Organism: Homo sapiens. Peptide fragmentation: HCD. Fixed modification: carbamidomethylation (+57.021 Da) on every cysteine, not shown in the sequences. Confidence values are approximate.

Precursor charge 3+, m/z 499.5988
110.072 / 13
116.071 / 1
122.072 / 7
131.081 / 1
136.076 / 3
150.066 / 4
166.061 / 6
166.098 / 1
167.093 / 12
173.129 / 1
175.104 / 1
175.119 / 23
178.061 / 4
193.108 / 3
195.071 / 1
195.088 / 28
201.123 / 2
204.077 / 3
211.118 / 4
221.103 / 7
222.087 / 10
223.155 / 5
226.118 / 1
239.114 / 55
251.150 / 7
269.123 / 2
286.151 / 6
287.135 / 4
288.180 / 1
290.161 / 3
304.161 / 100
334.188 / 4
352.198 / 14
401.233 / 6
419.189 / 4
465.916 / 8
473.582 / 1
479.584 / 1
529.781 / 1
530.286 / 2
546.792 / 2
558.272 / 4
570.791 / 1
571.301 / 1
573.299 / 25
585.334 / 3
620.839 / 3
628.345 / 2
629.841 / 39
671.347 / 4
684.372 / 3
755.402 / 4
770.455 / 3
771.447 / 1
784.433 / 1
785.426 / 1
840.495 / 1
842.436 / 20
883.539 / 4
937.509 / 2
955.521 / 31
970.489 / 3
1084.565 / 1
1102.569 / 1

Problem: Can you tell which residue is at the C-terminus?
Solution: Arginine (R).

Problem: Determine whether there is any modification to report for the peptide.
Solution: No.

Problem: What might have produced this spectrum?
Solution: THLSAGELLRDER
How sure: 99%

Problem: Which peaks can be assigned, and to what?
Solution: 304.161 y2 | 239.114 b2 | 629.841 y11++ | 573.299 y10++ | 175.119 y1 | 352.198 b3 | 110.072 H immonium | 465.916 y12+++ | 221.103 b2-H2O | 251.150 internal HL | 401.233 y6++ | 286.151 y2-H2O | 223.155 internal HL-CO | 334.188 b3-H2O | 671.347 y5-NH3 | 287.135 y2-NH3 | 419.189 y3 | 211.118 a2 | 620.839 y11-H2O++ | 970.489 y8-NH3 | 201.123 internal LS | 530.286 y9++ 13C | 529.781 y9++ | 784.433 y6-NH3 | 173.129 internal LS-CO